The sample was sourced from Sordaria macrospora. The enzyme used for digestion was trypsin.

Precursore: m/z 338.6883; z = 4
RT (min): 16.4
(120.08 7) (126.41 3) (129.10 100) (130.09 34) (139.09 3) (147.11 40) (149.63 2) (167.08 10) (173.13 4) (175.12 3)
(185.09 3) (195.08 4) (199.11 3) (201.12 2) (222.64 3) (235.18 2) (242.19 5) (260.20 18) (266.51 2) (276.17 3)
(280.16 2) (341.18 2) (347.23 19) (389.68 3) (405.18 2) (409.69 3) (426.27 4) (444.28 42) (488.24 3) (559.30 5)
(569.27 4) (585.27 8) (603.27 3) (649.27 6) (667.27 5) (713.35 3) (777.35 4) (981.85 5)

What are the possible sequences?
LKEM[+15.9949]FKDPSLK, probability 99%

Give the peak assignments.
147.11 y1, 260.20 y2, 347.23 y3, 444.28 y4, 222.64 y4²⁺, 559.30 y5, 242.19 b2, 129.10 y1-H2O, 130.09 y1-NH3, 426.27 y4-H2O, 167.08 PS-H2O internal, 173.13 SL-CO internal, 185.09 PS internal, 201.12 SL internal, 276.17 FK internal, 341.18 KDP internal, 405.18 KEM[+15.9949] internal, 120.08 immonium F

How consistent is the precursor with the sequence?
Computed m/z 338.6877, giving +1.7 ppm error.

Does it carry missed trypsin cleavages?
Missed cleavage count: 2; located after K2 and K6.

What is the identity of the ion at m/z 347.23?
mz=347.23; ion=y3; description=the last 3 residues (SLK), charge 1+